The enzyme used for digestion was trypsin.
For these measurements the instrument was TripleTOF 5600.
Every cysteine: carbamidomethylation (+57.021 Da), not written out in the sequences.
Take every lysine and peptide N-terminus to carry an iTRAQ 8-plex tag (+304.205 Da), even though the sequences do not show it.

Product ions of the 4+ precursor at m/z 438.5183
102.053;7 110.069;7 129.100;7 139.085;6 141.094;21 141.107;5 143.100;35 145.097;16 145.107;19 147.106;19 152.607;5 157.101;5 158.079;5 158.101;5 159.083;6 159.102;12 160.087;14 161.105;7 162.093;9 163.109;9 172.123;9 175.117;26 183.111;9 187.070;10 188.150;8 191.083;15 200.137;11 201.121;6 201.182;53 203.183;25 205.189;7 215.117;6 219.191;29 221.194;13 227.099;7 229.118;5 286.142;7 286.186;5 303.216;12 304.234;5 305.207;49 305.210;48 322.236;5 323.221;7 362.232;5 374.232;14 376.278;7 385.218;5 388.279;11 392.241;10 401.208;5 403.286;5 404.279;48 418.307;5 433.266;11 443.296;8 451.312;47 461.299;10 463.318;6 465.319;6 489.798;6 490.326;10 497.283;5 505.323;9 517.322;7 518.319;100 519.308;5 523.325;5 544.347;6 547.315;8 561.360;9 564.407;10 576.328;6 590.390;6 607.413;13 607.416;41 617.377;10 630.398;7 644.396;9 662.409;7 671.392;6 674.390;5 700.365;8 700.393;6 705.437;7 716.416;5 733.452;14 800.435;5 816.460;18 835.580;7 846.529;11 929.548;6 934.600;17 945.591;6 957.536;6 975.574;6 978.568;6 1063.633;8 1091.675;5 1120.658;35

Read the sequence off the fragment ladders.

The precursor's neutral mass is 1750.044 Da, given m/z 438.5183 and charge 4+.

y ladder as read from the C-terminus, with water plus a proton (19.018) as the base:
y1 175.117: +156.099 = R
y2 607.416: +432.299 = K(+304.21)
y(n) 934.600: +327.184 = a gap that this step does not resolve
y(n) 1063.633: +129.033 = E
y(n) 1120.658: +57.025 = G
Gap from the last y ion to MH+: 630.39 = a gap that this step does not resolve

The b ions, taken from the N-terminus, build up from a proton (1.007):
b1 404.279: +403.272 = V with the terminal +304.21
b2 518.319: +114.040 = N

Given the precursor mass, the b ion at 518.319 and the y ion at 1120.658 break bonds that are 113.08 apart: L/I

Combined: VNLGE<gap 327.184>KR. These steps give only the mass of each gap. Read L as L or I.

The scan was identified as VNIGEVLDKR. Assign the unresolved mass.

Gap 327.184 -> VLD (327.179)
The peptide's calculated mass is 1750.056 Da.

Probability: 0.99
Peaks accounted for:
m/z 175.117: y1
m/z 305.210: whole tag
m/z 374.232: y7+++
m/z 404.279: b1
m/z 490.326: a2
m/z 518.319: b2
m/z 523.325: y6-H2O++
m/z 590.390: y2-NH3
m/z 607.416: y2
m/z 617.377: y8++
m/z 671.392: b4-NH3
m/z 674.390: y9++
m/z 800.435: b5-NH3
m/z 934.600: y5
m/z 1063.633: y6
m/z 1120.658: y7